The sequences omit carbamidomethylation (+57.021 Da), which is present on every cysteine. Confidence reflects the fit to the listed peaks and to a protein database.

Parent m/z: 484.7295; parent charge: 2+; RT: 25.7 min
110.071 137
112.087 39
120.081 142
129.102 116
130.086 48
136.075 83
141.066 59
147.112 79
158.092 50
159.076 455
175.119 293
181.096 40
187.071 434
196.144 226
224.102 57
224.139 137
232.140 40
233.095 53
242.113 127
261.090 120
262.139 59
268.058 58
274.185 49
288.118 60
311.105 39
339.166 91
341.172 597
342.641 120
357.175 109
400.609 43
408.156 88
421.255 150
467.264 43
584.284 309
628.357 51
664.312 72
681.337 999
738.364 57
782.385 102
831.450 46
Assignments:
681.337 → y5+
341.172 → y5++
159.076 → a2+
187.071 → b2+
584.284 → y4+
175.119 → y1+
421.255 → y3+
120.081 → immonium F
261.090 → internal PM[+31.9898]
782.385 → y6+
408.156 → internal PM[+31.9898]F
664.312 → y5-NH3+
288.118 → b3+
233.095 → internal PM[+31.9898]-CO
158.092 → y1-NH3+
274.185 → y2+
112.087 → immonium R-NH3
311.105 → internal M[+31.9898]F
ID: DATPM[+31.9898]FVR
Reliability: probable
Modifications: dioxidation on M5 | Matched intensity: 69% | Neutral mass: 967.444 Da

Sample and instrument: The enzyme used for digestion was trypsin. The instrument in this experiment was Q Exactive; ions were fragmented by HCD.